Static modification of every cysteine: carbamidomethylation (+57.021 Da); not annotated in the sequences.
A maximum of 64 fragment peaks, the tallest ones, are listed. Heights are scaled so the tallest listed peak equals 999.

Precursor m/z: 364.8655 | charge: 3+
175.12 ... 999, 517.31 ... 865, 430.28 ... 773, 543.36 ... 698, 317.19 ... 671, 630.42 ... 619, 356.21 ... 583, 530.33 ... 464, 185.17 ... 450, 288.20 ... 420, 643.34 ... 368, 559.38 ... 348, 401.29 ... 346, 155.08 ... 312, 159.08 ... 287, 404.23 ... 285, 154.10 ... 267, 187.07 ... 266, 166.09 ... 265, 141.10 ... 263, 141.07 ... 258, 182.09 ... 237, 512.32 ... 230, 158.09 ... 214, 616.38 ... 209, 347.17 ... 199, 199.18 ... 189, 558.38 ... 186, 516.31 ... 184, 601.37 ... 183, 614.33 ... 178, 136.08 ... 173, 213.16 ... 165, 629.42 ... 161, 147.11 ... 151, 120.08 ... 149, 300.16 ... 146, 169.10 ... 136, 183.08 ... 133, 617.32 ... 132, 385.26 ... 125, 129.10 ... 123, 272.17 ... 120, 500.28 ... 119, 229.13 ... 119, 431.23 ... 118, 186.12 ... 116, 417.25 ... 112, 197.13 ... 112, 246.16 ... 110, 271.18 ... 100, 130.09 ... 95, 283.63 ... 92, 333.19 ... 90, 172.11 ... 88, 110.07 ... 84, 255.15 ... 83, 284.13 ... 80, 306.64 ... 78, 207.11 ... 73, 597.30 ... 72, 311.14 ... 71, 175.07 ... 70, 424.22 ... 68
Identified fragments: 175.12 (y(1) +R), 288.20 (y(2) +I), 417.25 (y(3) +E), 643.34 (y(5) +PE), 158.09 (y(1)-NH3), 271.18 (y(2)-NH3), 182.09 (b(3)-H2O), 172.11 (a(3)), 110.07 (imm H)
Possible peptides:
1. AAGIHPEEIR (0.90)
Modifications: none | Chemical formula: C47H77N15O15 | Bond coverage: 4 of 9 | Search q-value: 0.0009 | From protein: RsbT co-antagonist protein RsbRD N-terminal domain-containing protein (Moth_1607, Q2RI26) | Position in protein: 105-114 | Organism: Moorella thermoacetica | Residues the ladder does not order: A1-H5, P6-E7

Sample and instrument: Species: Moorella thermoacetica ATCC 39073. Sample details: strain: ATCC 39073. The proteins underwent trypsin digestion. Fragmentation was carried out by HCD, with Orbitrap Fusion Lumos as the instrument.